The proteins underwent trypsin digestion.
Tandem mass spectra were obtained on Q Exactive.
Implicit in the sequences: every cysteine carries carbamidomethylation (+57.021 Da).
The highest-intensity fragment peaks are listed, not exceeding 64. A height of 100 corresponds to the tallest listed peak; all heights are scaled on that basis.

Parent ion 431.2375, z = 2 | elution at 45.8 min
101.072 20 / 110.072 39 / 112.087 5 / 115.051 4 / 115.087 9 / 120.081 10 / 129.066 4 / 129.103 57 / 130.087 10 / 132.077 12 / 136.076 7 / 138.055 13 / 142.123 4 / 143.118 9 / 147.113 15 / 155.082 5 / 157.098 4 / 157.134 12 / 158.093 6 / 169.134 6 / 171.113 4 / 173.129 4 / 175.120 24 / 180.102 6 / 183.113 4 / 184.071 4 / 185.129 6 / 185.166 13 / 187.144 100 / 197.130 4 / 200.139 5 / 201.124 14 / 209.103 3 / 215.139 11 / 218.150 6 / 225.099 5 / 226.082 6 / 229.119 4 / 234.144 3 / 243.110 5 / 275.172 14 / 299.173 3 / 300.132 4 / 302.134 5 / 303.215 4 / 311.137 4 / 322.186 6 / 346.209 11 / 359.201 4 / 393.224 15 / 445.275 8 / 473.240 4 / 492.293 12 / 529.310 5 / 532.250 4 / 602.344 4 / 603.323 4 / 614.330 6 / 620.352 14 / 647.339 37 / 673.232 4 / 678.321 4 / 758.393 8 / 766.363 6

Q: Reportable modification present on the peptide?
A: The answer is no.

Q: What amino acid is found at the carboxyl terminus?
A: Lysine, symbol K.

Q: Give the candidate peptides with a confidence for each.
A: TLSDVAGAK
ID confidence: firm

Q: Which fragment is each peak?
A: a2 = 187.14 | y1-H2O = 129.10 | y7 = 647.34 | y1 = 147.11 | y3 = 275.17 | y2-NH3 = 201.12 | y4 = 346.21 | b2 = 215.14 | y1-NH3 = 130.09 | y5 = 445.28 | y2 = 218.15 | y2-H2O = 200.14 | int. SDV = 302.13 | b2-H2O = 197.13 | int. VAGA = 299.17

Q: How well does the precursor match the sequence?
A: The mass error is +0.1 ppm, as the calculated m/z is 431.2374.

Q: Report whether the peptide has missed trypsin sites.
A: Zero missed sites.

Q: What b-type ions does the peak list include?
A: b2.

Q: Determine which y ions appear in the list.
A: y1, y2, y3, y4, y5 and y7.